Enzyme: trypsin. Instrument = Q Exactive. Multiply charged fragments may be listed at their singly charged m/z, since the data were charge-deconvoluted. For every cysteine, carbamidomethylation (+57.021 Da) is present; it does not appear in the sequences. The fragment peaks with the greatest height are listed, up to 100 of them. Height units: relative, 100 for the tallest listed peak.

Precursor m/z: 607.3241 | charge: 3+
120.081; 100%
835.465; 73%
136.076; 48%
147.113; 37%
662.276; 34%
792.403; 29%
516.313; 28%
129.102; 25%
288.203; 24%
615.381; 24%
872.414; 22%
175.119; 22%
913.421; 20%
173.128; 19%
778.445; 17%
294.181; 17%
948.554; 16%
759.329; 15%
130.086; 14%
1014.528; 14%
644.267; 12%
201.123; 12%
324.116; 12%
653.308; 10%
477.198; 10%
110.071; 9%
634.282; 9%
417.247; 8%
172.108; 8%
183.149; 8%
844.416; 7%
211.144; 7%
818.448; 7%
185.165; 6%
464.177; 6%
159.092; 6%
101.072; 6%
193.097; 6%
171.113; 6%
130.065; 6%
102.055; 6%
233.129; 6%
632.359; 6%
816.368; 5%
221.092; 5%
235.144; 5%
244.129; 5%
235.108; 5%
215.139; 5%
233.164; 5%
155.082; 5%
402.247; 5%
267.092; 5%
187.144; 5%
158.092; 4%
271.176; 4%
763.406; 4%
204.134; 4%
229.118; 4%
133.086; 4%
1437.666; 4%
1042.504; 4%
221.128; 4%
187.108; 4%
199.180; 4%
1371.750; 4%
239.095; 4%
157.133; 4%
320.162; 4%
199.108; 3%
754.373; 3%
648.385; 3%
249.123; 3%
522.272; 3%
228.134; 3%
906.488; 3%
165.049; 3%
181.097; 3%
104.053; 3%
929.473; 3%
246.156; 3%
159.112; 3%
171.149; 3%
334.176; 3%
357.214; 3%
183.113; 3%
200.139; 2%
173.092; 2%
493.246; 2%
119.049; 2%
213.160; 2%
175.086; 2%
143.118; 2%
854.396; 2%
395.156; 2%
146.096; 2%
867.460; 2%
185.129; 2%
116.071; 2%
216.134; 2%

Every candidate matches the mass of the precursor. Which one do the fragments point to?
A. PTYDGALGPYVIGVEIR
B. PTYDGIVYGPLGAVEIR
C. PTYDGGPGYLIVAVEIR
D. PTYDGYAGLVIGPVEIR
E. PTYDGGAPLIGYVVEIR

Best fit: E

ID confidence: 0.99
Ion assignments: y1 175.119; y2 288.203; y3 417.247; y4 516.313; y5 615.381; y6 778.445; y7 835.465; y8 948.554; b2 199.108; b4 477.198; b7 662.276; b8 759.329; b9 872.414; y1-NH3 158.092; y2-NH3 271.176; b2-H2O 181.097; b7-H2O 644.267; b9-H2O 854.396; a2 171.113; a3 334.176; a7 634.282; a9 844.416; internal-PL-CO 183.149; internal-GY-CO 193.097; internal-VE-CO 201.123; internal-PL 211.144; internal-GY 221.092; internal-VE 229.118; internal-GYV 320.162; imm(E) 102.055; imm(Y) 136.076